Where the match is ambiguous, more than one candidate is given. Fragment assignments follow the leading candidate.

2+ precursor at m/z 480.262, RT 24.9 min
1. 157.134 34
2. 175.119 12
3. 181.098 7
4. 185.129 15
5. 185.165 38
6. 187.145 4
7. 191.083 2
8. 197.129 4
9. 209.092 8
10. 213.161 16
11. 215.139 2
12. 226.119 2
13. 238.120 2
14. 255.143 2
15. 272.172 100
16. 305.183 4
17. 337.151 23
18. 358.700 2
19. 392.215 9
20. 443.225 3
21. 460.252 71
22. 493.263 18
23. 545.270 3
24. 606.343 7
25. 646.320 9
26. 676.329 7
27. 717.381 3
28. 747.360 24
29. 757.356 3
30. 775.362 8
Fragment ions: 175.119: y1 | 460.252: y4 | 676.329: y6 | 747.360: y7 | 213.161: b2 | 443.225: y4-17 | 185.165: a2
Sequence: VIATDPSTR
Match confidence: strong, 95%
Runners-up: nothing close
Formula: C40H70N12O15
Calculated monoisotopic mass: 958.5084 Da
Protein match: Sulfur carrier protein TusA (tusA, Q9I3F3)
Protein's organism: Pseudomonas aeruginosa
Neutral mass: 958.509 Da

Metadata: Organism: Pseudomonas aeruginosa PAO1. enzyme=trypsin. Measured on Q Exactive.